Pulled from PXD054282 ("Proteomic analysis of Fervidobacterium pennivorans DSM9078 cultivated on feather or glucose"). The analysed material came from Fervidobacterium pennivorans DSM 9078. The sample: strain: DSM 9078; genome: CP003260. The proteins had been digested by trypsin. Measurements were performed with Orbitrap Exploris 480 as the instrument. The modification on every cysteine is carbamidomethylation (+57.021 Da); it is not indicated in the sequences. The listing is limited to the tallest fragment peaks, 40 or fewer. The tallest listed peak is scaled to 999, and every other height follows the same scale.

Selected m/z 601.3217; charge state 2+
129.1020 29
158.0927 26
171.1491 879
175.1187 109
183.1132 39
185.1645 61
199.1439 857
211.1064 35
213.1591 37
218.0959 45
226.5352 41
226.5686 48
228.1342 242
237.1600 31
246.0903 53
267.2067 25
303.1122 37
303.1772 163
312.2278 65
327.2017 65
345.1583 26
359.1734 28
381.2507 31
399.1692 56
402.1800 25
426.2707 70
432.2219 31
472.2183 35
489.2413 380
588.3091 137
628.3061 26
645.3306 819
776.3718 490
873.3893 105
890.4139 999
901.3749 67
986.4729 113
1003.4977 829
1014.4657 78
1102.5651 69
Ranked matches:
  VVINMGVGEGAR: confident
Modifications: none; Formula: C50H88N16O16S; Mass error: +0.3 ppm; Share of listed intensity explained: 93%; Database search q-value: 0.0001; Taxon: Fervidobacterium pennivorans; Neutral mass: 1200.629 Da; Residues the ladder does not order: G10-A11
Peak annotations:
129.1020 29 ?
158.0927 26 y1-17
171.1491 879 a2
175.1187 109 y1
183.1132 39 ?
185.1645 61 int(VI-28)
199.1439 857 b2
211.1064 35 ?
213.1591 37 int(VI)
218.0959 45 int(NM-28)
226.5352 41 ?
226.5686 48 ?
228.1342 242 int(IN)
237.1600 31 ?
246.0903 53 int(NM)
267.2067 25 ?
303.1122 37 int(NMG)
303.1772 163 y3
312.2278 65 b3
327.2017 65 int(VIN)
345.1583 26 int(MGVG)
359.1734 28 int(INM)
381.2507 31 ?
399.1692 56 ?
402.1800 25 int(NMGV)
426.2707 70 b4
432.2219 31 y4
472.2183 35 y5-17
489.2413 380 y5
588.3091 137 y6
628.3061 26 y7-17
645.3306 819 y7
776.3718 490 y8
873.3893 105 y9-17
890.4139 999 y9
901.3749 67 ?
986.4729 113 y10-17
1003.4977 829 y10
1014.4657 78 ?
1102.5651 69 y11